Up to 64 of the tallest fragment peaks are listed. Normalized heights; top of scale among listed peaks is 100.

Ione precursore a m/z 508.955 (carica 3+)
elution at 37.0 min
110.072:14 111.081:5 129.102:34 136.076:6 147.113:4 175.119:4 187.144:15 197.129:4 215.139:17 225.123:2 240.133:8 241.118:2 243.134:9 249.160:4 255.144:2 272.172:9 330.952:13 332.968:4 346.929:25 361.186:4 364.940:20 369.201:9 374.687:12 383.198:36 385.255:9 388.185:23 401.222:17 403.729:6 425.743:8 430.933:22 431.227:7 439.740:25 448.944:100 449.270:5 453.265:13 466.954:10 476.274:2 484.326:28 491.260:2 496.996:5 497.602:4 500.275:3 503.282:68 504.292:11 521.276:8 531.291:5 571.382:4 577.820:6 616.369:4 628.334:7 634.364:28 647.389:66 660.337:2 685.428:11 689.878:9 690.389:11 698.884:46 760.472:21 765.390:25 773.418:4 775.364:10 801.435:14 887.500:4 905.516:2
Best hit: KEIQ(deam)QHLYVIPR (0.80) or KEIQQ(deam)HLYVIPR (0.15)
Localization is not certain.
Species: Homo sapiens
Neutral mass: 1523.843 Da
Matched peaks (first sequence): y1 (175.119), y2 (272.172), y3 (385.255), y4 (484.326), y5 (647.389), y6 (760.472), y7 2+ (449.270), y9 2+ (577.820), y10 2+ (634.364), y11 2+ (698.884), b4 (500.275), b5 (628.334), b6 (765.390), b6 2+ (383.198), b7 2+ (439.740), b8 2+ (521.276), y2-NH3 (255.144), y11-H2O 2+ (689.878), b2-H2O (240.133), b2-NH3 (241.118), b6-NH3 2+ (374.687), b7-NH3 2+ (431.227), parent-NH3 3+ (503.282), internal EI-CO (215.139), internal EI-H2O (225.123), internal EI (243.134), H immonium (110.072), Y immonium (136.076)

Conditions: The biological source of the sample is Homo sapiens. Cleavage enzyme: trypsin. MS2 fragmentation method: HCD.